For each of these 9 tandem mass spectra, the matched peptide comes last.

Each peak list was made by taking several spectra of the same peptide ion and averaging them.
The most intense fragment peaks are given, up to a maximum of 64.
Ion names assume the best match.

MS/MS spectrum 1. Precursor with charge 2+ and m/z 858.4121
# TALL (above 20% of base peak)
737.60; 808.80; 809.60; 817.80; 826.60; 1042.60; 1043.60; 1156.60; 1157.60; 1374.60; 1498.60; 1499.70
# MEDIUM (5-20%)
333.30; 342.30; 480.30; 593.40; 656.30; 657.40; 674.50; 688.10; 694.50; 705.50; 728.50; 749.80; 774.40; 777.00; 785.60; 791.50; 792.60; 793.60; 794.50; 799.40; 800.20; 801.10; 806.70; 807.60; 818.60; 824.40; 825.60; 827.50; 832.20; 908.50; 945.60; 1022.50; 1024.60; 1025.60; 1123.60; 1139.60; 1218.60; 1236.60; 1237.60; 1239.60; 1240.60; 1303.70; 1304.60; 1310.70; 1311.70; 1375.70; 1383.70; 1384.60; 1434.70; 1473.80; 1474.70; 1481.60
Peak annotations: 333.30 -> y3+ +DAK | 480.30 -> y4+ +F | 593.40 -> y5+ +I | 694.50 -> y6+ +T | 808.80 -> y7+ +N | 945.60 -> y8+ +H | 1042.60 -> y9+ +P | 1156.60 -> y10+ +N | 1303.70 -> y11+ +M(ox) | 1374.60 -> y12+ +A | 688.10 -> y12++ | 1473.80 -> y13+ +V | 737.60 -> y13++ | 342.30 -> b3+ +NQV | 674.50 -> b6+ +AM(ox)N | 908.50 -> b8+ +PH | 1022.50 -> b9+ +N | 1123.60 -> b10+ +T | 1236.60 -> b11+ +I | 1383.70 -> b12+ +F | 1498.60 -> b13+ +D | 785.60 -> b14++ +A | 791.50 -> y7-NH3+ | 1024.60 -> y9-H2O+ | 1139.60 -> y10-NH3+ | 728.50 -> y13-H2O++ | 792.60 -> y14-H2O++ | 656.30 -> b6-H2O+ | 657.40 -> b6-NH3+ | 1218.60 -> b11-H2O+ | 1481.60 -> b13-NH3+ | 1043.60 -> y9+ isotope | 1157.60 -> y10+ isotope | 1237.60 -> b11+ isotope | 1304.60 -> y11+ isotope | 1375.70 -> y12+ isotope | 1384.60 -> b12+ isotope | 1474.70 -> y13+ isotope | 1499.70 -> b13+ isotope
Call: NQVAM(ox)NPHNTIFDAK (confidence 99%)
Formula: C73H114N22O24S | Theoretical neutral mass: 1714.8097 Da

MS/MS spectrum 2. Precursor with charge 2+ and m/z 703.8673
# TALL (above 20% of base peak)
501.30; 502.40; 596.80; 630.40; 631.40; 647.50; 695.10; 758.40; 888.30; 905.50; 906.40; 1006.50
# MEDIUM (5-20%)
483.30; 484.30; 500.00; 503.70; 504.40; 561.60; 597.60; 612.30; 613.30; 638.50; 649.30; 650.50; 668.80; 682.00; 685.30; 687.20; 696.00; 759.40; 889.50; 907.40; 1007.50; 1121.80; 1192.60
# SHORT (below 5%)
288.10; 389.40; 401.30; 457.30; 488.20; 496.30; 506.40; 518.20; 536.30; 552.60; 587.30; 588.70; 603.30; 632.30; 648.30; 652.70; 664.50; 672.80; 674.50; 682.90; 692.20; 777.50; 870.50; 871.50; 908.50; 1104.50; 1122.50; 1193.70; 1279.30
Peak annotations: 501.30 -> y4+ | 630.40 -> y5+ +E | 758.40 -> y6+ +K | 905.50 -> y7+ +F | 1006.50 -> y8+ +T | 503.70 -> y8++ | 561.60 -> y9++ +D | 1192.60 -> y10+ +A | 596.80 -> y10++ | 647.50 -> y11++ +T | 401.30 -> b4+ | 649.30 -> b6+ +TF | 777.50 -> b7+ +K | 906.40 -> b8+ +E | 483.30 -> y4-H2O+ | 612.30 -> y5-H2O+ | 695.10 -> p-H2O++ | 502.40 -> y4+ isotope | 631.40 -> y5+ isotope | 907.40 -> b8+ isotope | 1007.50 -> y8+ isotope | 1193.70 -> y10+ isotope
Call: ITADTFKEPTQR (confidence 99%)
Formula: C61H99N17O21 | Theoretical neutral mass: 1405.7201 Da | From protein: Large ribosomal subunit protein eL27A (rpl2701, O14388) | Position in protein: 96-107

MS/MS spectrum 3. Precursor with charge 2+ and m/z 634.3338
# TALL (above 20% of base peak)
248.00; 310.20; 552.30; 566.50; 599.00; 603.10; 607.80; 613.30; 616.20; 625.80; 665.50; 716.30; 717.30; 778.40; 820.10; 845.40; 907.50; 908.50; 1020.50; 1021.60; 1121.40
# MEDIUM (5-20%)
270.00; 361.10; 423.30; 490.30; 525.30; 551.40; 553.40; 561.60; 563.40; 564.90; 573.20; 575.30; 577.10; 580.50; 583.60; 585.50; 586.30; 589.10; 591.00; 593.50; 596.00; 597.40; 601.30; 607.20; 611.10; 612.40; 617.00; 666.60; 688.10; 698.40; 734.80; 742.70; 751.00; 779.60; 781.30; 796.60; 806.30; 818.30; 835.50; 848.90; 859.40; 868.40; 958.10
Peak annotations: 310.20 -> y2+ +YK | 423.30 -> y3+ +I | 552.30 -> y4+ +E | 665.50 -> y5+ +I | 778.40 -> y6+ +L | 907.50 -> y7+ +E | 1020.50 -> y8+ +L | 591.00 -> y9++ +C(cam) | 248.00 -> b2+ +SC(cam) | 361.10 -> b3+ +L | 490.30 -> b4+ +E | 603.10 -> b5+ +L | 716.30 -> b6+ +I | 845.40 -> b7+ +E | 1121.40 -> b9+ +IY | 698.40 -> b6-H2O+ | 553.40 -> y4+ isotope | 666.60 -> y5+ isotope | 717.30 -> b6+ isotope | 779.60 -> y6+ isotope | 908.50 -> y7+ isotope | 1021.60 -> y8+ isotope
Call: SC(cam)LELIEIYK (confidence 99%)
Formula: C57H94N12O18S | Theoretical neutral mass: 1266.6530 Da | From protein: Importin subunit beta-5 (kap114, Q10297) | Position in protein: 202-211

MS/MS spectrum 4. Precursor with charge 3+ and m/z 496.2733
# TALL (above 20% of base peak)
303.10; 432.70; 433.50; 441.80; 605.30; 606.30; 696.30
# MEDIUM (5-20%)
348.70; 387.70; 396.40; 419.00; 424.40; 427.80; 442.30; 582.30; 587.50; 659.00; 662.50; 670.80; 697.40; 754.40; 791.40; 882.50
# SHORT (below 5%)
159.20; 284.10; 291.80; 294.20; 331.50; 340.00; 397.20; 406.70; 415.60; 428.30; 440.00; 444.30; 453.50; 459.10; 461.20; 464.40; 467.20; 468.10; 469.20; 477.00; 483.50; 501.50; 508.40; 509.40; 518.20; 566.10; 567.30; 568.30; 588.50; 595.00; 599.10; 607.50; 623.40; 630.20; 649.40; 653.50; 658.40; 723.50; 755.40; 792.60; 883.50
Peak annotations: 508.40 -> y4+ | 605.30 -> y5+ +P | 303.10 -> y5++ | 791.40 -> y6+ +W | 396.40 -> y6++ | 469.20 -> b4+ | 582.30 -> b5+ +L | 696.30 -> b6+ +N | 348.70 -> b6++ | 882.50 -> b7+ +W | 441.80 -> b7++ | 432.70 -> b7-H2O++ | 159.20 -> imm(W) | 606.30 -> y5+ isotope | 697.40 -> b6+ isotope | 792.60 -> y6+ isotope | 883.50 -> b7+ isotope
Call: KPQDLNWPTFLK (confidence 99%)
Formula: C71H107N17O18 | Theoretical neutral mass: 1485.7980 Da | From protein: Presequence translocated-associated motor subunit pam17, mitochondrial (pam17, O94539) | Position in protein: 42-53

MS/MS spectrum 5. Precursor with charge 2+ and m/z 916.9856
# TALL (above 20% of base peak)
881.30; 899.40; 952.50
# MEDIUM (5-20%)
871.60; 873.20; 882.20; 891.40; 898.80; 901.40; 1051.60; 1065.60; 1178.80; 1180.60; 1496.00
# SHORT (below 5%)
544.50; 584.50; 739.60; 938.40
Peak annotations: 952.50 -> y8+ | 1065.60 -> y9+ +I | 1178.80 -> y10+ +L | 881.30 -> b8+ | 938.40 -> b9+ +G | 1051.60 -> b10+ +L | 1180.60 -> b11+ +E | 739.60 -> y13-H2O++ | 882.20 -> b8+ isotope
Call: Q(pyro)LLETSLIGLEDSIYR (confidence 90%)
Formula: C82H133N19O28 | Theoretical neutral mass: 1831.9567 Da | From protein: Chromatin modification-related protein eaf6 (eaf6, O14240) | Position in protein: 33-48

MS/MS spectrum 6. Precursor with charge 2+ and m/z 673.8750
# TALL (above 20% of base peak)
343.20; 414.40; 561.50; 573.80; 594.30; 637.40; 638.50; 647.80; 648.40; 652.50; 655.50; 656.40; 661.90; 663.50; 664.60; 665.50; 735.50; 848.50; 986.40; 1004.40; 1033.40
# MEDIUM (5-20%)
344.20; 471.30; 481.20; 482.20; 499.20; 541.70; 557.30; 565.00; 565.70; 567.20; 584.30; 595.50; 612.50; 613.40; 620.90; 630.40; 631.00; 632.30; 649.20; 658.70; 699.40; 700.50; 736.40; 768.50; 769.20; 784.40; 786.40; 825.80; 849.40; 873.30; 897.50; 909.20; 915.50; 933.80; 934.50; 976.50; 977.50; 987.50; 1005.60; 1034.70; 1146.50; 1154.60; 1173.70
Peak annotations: 343.20 -> y3+ +PAR | 414.40 -> y4+ +A | 561.50 -> y5+ +F | 648.40 -> y6+ +S | 735.50 -> y7+ +S | 848.50 -> y8+ +L | 976.50 -> y9+ +Q | 1033.40 -> y10+ +G | 1146.50 -> y11+ +L | 499.20 -> b5+ | 612.50 -> b6+ +L | 699.40 -> b7+ +S | 786.40 -> b8+ +S | 1004.40 -> b10+ +FA | 630.40 -> y6-H2O+ | 481.20 -> b5-H2O+ | 482.20 -> b5-NH3+ | 594.30 -> b6-H2O+ | 768.50 -> b8-H2O+ | 915.50 -> b9-H2O+ | 1154.60 -> b12-H2O+ | 471.30 -> a5+ | 664.60 -> p-H2O++ | 736.40 -> y7+ isotope | 849.40 -> y8+ isotope | 1005.60 -> b10+ isotope
Call: LSLGQLSSFAPAR (confidence 99%)
Formula: C60H99N17O18 | Theoretical neutral mass: 1345.7354 Da | From protein: Hydroxamate-type ferrichrome siderophore peptide synthetase (sib1, Q9P7T1) | Position in protein: 3233-3245

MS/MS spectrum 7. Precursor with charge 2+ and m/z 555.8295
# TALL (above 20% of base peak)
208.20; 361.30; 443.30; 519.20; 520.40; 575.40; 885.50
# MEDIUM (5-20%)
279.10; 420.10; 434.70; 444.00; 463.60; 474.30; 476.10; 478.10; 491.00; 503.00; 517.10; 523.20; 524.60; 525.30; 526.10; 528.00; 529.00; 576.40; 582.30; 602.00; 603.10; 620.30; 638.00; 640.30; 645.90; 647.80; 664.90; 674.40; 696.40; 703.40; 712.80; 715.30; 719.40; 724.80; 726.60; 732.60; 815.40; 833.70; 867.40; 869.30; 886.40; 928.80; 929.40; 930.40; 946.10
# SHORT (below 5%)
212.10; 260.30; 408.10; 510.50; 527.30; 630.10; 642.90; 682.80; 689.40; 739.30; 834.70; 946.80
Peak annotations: 260.30 -> y2+ +IK | 361.30 -> y3+ +T | 474.30 -> y4+ +L | 575.40 -> y5+ +T | 674.40 -> y6+ +V | 885.50 -> y8+ +PN | 443.30 -> y8++ | 208.20 -> b2-H2O+ | 420.10 -> b4-NH3+ | 519.20 -> b5-NH3+ | 620.30 -> b6-NH3+ | 576.40 -> y5+ isotope | 886.40 -> y8+ isotope
Call: QPPNVTLTIK (confidence 99%)
Formula: C50H87N13O15 | Theoretical neutral mass: 1109.6445 Da | From protein: GTP-binding protein 1 (gtp1, P32235) | Position in protein: 172-181

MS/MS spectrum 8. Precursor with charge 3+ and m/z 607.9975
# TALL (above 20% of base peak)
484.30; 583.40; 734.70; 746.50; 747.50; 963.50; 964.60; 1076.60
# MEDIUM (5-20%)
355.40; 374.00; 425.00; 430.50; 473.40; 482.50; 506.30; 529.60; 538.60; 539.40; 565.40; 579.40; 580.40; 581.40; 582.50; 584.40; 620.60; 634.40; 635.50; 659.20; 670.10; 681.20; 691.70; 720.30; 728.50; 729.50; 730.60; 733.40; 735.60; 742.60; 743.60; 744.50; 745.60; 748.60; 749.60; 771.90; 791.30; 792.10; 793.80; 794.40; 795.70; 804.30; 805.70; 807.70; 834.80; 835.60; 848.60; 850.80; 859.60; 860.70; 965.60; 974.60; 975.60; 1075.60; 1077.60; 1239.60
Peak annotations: 746.50 -> y6+ | 859.60 -> y7+ +L | 430.50 -> y7++ | 670.10 -> y12++ | 734.70 -> y13++ +E | 791.30 -> y14++ +L | 355.40 -> b3+ +LQL | 484.30 -> b4+ +E | 963.50 -> b9+ | 482.50 -> b9++ | 1076.60 -> b10+ +L | 506.30 -> y9-H2O++ | 579.40 -> b5-H2O+ | 473.40 -> b9-H2O++ | 374.00 -> y6++ or y3-NH3+ | 747.50 -> y6+ isotope | 860.70 -> y7+ isotope | 964.60 -> b9+ isotope | 1077.60 -> b10+ isotope
Call: LQLEIPVIGLHMSDEK (confidence 90%)
Formula: C81H136N20O25S | Theoretical neutral mass: 1820.9706 Da | From protein: Uncharacterized protein C19A8.11c (SPAC19A8.11c, O13827) | Position in protein: 110-125

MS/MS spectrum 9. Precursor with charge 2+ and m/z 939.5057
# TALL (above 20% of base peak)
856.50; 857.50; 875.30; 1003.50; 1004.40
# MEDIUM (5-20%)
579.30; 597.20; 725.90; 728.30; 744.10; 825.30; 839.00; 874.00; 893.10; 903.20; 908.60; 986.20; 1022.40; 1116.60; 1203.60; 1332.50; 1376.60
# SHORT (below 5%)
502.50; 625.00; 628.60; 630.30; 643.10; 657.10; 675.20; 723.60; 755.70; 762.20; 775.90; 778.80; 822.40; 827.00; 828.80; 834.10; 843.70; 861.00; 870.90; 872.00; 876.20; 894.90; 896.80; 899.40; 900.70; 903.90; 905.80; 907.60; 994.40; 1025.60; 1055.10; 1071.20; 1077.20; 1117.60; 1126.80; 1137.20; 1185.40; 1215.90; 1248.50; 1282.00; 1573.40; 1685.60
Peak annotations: 630.30 -> y5+ | 856.50 -> y7+ +PE | 1003.50 -> y8+ +F | 1116.60 -> y9+ +I | 1203.60 -> y10+ +S | 675.20 -> b6+ | 762.20 -> b7+ +S | 875.30 -> b8+ +I | 1022.40 -> b9+ +F | 1248.50 -> b11+ +PE | 1376.60 -> b12+ +Q | 857.50 -> y7+ isotope | 876.20 -> b8+ isotope | 1117.60 -> y9+ isotope
Call: LTSLMESIFPEQTIIR (confidence 90%)
Formula: C84H140N20O26S | Theoretical neutral mass: 1876.9968 Da | From protein: Heat shock protein 70 homolog C57A7.12 (SPAC57A7.12, P87142) | Position in protein: 370-385

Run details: The sample under study is from Schizosaccharomyces pombe. Precursor fragmentation: CID. Low-resolution MS/MS; allow 0.5 m/z on fragment masses.